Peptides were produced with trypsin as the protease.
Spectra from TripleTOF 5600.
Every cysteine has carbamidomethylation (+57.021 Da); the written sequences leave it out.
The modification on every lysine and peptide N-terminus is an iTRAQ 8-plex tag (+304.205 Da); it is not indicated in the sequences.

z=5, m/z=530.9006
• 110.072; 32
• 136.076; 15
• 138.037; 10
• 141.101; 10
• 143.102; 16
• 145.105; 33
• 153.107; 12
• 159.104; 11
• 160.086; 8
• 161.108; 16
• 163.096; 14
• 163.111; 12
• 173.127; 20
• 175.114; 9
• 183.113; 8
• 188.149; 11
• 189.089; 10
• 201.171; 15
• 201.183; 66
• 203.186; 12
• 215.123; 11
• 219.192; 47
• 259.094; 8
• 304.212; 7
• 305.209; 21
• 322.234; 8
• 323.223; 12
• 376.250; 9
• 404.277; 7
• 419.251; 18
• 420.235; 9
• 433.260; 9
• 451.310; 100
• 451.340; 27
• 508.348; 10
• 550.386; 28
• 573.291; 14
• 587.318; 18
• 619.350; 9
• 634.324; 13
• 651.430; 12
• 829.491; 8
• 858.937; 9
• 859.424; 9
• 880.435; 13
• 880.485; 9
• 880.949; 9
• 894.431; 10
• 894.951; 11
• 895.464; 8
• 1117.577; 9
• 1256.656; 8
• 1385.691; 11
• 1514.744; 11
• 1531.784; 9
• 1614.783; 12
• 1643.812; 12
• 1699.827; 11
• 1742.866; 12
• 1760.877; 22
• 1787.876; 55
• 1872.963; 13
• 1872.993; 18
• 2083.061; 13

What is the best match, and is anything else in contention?
NLRGENEREEQGAIVTVK (99%)

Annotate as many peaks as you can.
305.209 → intact tag
419.251 → b(1)
451.310 → y(1)
550.386 → y(2)
634.324 → b(14)^3
651.430 → y(3)
858.937 → b(12)^2
880.485 → y(13)-17^2
894.431 → b(13)^2
1117.577 → b(7)
1256.656 → b(8)-17
1385.691 → b(9)-17
1514.744 → b(10)-17
1531.784 → b(10)
1699.827 → b(12)-17
1787.876 → b(13)
2083.061 → b(16)-18

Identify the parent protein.
Arachin Ahy-3 (Q647H2), residues 254 to 271; number of other genes with the same peptide: 3.

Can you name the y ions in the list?
y1, y2 and y3.

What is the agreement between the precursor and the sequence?
m/z (calc) = 530.9005; error = +0.3 ppm.

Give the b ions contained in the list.
b1, b7, b10, b12, b13 and b14.